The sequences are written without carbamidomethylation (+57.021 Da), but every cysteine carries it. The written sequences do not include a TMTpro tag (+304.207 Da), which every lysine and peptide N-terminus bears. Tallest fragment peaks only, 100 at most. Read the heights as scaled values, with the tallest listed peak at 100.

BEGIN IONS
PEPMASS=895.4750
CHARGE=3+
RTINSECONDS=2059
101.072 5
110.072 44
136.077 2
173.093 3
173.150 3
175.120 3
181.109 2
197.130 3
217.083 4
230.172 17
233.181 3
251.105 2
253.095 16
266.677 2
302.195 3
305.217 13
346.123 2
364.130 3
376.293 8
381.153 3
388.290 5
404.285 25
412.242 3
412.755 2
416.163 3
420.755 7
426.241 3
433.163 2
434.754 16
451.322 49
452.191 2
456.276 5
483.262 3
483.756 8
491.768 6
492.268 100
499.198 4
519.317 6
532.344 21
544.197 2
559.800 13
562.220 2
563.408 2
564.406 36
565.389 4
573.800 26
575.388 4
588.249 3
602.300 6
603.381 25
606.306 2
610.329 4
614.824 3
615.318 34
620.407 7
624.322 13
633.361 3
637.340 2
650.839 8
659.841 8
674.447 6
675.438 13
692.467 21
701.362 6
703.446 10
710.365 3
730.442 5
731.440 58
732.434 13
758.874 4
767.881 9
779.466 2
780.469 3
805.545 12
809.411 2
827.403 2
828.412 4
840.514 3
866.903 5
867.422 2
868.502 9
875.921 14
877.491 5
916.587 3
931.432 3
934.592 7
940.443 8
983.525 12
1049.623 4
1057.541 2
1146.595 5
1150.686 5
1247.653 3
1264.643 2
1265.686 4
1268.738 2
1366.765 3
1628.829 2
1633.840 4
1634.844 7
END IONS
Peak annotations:
492.268,b6²⁺
731.440,b4
451.322,y1
110.072,immonium H
564.406,y2
615.318,b8-H2O²⁺
573.800,b7²⁺
603.381,b3
404.285,b1
692.467,y3
532.344,b2
253.095,internal HD
434.754,b5²⁺
875.921,b13²⁺
305.217,whole tag
675.438,y3-NH3
624.322,b8²⁺
805.545,y4
983.525,b6
703.446,a4
868.502,b5
767.881,b11²⁺
659.841,b9²⁺
940.443,b14²⁺
376.293,a1
650.839,b9-H2O²⁺
483.756,b6-NH3²⁺
934.592,y5
701.362,b10-H2O²⁺
866.903,b13-H2O²⁺
101.072,immonium Q
1146.595,b7
575.388,a3
1049.623,y6
758.874,b11-H2O²⁺
1265.686,y8
217.083,internal TD
426.241,b5-NH3²⁺
916.587,y5-H2O
483.262,b6-H2O²⁺
931.432,b14-H2O²⁺
1247.653,b8
710.365,b10²⁺
381.153,internal QHD
633.361,y8²⁺
173.093,internal TA
136.077,immonium Y
346.123,internal TDE
452.191,internal AQHD
ID: VQAQHDYTATDTDELQLK - almost certain
PTMs: only the fixed ones | Elemental formula: C104[13C]14H188N26[15N]4O40 | Calculated mass: 2683.3950 Da | Matched intensity: 77% | Organism: Mus musculus | Order not shown by the fragments: none

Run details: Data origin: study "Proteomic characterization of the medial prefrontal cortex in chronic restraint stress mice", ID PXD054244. The sample originates from Mus musculus. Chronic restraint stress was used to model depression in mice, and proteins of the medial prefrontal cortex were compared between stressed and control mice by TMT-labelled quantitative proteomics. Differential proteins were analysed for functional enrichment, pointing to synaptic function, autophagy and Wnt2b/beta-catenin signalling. Sample conditions: material: medial prefrontal cortex. The proteins were cleaved with trypsin. Spectra were acquired on Orbitrap Fusion Lumos.